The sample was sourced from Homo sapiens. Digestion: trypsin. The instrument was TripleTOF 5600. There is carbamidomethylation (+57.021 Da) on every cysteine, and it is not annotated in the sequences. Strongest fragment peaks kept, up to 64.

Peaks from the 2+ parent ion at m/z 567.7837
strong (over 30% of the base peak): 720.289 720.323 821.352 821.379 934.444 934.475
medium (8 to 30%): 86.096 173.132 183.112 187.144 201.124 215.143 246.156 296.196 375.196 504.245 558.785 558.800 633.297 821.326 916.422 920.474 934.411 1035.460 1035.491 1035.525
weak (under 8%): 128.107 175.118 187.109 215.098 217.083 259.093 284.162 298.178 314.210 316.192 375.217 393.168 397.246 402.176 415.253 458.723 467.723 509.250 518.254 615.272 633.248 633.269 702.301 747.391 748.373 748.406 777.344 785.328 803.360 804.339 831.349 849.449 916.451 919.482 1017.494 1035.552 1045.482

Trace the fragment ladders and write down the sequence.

The precursor, m/z 567.7837 with charge state 2+, has neutral mass 1133.553 Da.

y series from the C-terminal end, starting value H2O + H+ (19.018):
y1 175.118: +156.100 = R
y2 246.156: +71.038 = A
y3 375.196: +129.040 = E
y4 504.245: +129.049 = E
y6 720.323: +216.078 = a gap (could be D + T, or E + S, in either order)
y7 821.352: +101.029 = T
y8 934.444: +113.092 = L/I
y9 1035.491: +101.047 = T
Remainder from the last y ion to MH+: 99.07 = V

b series, N-terminal end first, starting from the mass of a proton (1.007):
b2 201.124: +200.117 = a gap (could be L/I + S, or T + V, in either order)
b3 314.210: +113.086 = L/I
b4 415.253: +101.043 = T

Sequence with mass gaps: VTLT<gap 216.078>EEAR. L stands for leucine or isoleucine, which have the same mass.

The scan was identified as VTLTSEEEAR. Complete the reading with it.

The gap of 216.078 is SE, calculated 216.075.
Its calculated mass is 1133.556 Da, and the precursor gives 1133.553.

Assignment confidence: high, 99%
Peak assignments: 175.118 = y1, 246.156 = y2, 375.196 = y3, 504.245 = y4, 720.323 = y6, 821.352 = y7, 934.444 = y8, 467.723 = y8^2, 1035.491 = y9, 518.254 = y9^2, 201.124 = b2, 314.210 = b3, 415.253 = b4, 615.272 = y5-18, 702.301 = y6-18, 803.360 = y7-18, 804.339 = y7-17, 402.176 = y7-18^2, 916.451 = y8-18, 458.723 = y8-18^2, 1017.494 = y9-18, 509.250 = y9-18^2, 183.112 = b2-18, 296.196 = b3-18, 397.246 = b4-18, 173.132 = a2, 558.785 = precursor-18^2, 259.093 = int(EE), 86.096 = L/I immonium